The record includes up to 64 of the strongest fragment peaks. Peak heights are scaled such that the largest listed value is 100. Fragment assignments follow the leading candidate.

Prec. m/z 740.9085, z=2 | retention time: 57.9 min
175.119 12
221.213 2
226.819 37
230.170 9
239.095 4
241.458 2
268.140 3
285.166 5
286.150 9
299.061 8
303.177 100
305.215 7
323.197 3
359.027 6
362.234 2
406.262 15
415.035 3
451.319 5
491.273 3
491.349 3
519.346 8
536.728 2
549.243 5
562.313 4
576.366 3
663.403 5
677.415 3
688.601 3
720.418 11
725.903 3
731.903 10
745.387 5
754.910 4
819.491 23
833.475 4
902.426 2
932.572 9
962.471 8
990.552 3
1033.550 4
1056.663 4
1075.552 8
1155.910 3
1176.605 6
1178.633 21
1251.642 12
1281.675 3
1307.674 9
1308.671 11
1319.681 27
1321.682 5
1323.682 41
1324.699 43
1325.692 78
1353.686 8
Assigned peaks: 175.12 y1, 285.17 y2-18, 286.15 y2-17, 303.18 y2, 305.22 whole tag, 406.26 b1, 491.35 a2, 519.35 b2, 549.24 y4, 576.37 b3, 663.40 b4, 720.42 b5, 731.90 parent-18^2+, 819.49 b6, 932.57 b7, 962.47 y9, 1075.55 y10, 1178.63 b9
Peptide call: [+304.2071]-TLGSGVIMDQR
Probability: 99%
Runners-up: none found
Modified residues: a TMTpro tag on the N-terminus; Formula: C56[13C]7H110N16[15N]2O20S; Calculated mass: 1479.8040 Da; Precursor error: -1.1 ppm; Intensity explained: 41%; Backbone bonds with an ion: 9 of 10; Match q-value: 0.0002; Precursor neutral mass: 1479.802 Da

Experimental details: Protein cleavage by trypsin. Instrument for these spectra: Orbitrap Fusion Lumos.